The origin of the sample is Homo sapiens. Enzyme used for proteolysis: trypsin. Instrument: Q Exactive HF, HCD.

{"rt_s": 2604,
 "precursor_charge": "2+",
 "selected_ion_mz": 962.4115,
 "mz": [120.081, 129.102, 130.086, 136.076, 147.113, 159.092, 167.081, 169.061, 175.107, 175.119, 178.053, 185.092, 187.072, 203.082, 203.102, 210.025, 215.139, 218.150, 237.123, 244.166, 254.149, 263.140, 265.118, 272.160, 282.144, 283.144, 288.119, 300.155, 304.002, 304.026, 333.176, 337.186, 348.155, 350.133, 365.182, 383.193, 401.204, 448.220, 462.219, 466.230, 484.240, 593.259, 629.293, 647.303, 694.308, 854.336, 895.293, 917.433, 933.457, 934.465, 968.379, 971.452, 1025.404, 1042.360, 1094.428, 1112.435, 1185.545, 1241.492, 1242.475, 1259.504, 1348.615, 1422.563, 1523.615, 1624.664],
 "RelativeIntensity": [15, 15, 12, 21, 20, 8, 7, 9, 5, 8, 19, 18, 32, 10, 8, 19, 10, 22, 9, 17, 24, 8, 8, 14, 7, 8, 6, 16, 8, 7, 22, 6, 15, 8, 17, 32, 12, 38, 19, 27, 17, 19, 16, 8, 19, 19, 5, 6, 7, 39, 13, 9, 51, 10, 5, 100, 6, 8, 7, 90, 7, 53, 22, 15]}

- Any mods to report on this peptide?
  Yes, as follows: carbamidomethylation on C11.

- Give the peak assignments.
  [(1112.435, "y10"), (1259.504, "y11"), (1422.563, "y12"), (1025.404, "y9"), (187.072, "b2"), (383.193, "b4-H2O"), (1523.615, "y13"), (218.150, "y2"), (333.176, "y3"), (136.076, "imm(Y)"), (147.113, "y1"), (593.259, "y5"), (854.336, "y7"), (694.308, "y6"), (462.219, "y4"), (185.092, "int. TT-H2O"), (484.240, "b5-H2O"), (300.155, "b3"), (120.081, "imm(F)"), (129.102, "y1-H2O"), (1624.664, "y14"), (272.160, "a3"), (968.379, "y8"), (130.086, "y1-NH3"), (401.204, "b4"), (215.139, "int. IT"), (169.061, "b2-H2O"), (237.123, "int. TY-CO"), (265.118, "int. TY"), (1241.492, "y11-H2O"), (647.303, "b6-H2O"), (203.102, "int. TT"), (1242.475, "y11-NH3"), (282.144, "b3-H2O"), (175.107, "int. TT-CO"), (1094.428, "y10-H2O")]

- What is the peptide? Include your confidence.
  EGITTYFSGNC(cam)TMEDAK 0.99

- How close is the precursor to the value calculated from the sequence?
  Theoretical m/z 962.4086; mass error +3.0 ppm.

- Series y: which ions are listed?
  y1, y2, y3, y4, y5, y6, y7, y8, y9, y10, y11, y12, y13 and y14.

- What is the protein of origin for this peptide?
  Dipeptidyl peptidase 3 (DPP3, Q9NY33), residues 166 to 182.